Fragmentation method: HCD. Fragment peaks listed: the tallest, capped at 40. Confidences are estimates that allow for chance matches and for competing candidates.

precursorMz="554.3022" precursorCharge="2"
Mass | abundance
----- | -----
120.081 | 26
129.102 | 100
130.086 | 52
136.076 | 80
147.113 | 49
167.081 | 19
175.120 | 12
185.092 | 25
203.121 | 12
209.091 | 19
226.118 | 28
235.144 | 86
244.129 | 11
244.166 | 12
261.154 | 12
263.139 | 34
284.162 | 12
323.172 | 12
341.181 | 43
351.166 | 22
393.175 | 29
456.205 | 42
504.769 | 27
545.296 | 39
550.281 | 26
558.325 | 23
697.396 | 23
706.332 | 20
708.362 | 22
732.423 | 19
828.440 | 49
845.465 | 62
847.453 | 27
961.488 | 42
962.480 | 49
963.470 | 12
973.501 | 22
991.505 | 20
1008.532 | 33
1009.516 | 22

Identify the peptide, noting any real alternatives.
* VYMRPLSNK, probability 99%

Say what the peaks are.
y(1)-H2O 129.102, y(1)-NH3 130.086, Y immonium 136.076, y(1) 147.113, a(2) 235.144, y(2)-NH3 244.129, y(2) 261.154, b(2) 263.139, y(8) 2+ 504.769, parent-H2O 2+ 545.296, b(4) 550.281, y(5) 558.325, y(6)-NH3 697.396, y(7)-NH3 828.440, y(7) 845.465, b(7) 847.453, b(8) 961.488, y(8)-NH3 991.505, y(8) 1008.532

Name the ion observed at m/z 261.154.
Ion y(2) is the peak at m/z 261.154: the last 2 residues (NK), charge 1+.

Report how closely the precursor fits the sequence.
Calculation gives m/z 554.3026, hence an error of -0.7 ppm.

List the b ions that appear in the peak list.
b2, b4, b7 and b8.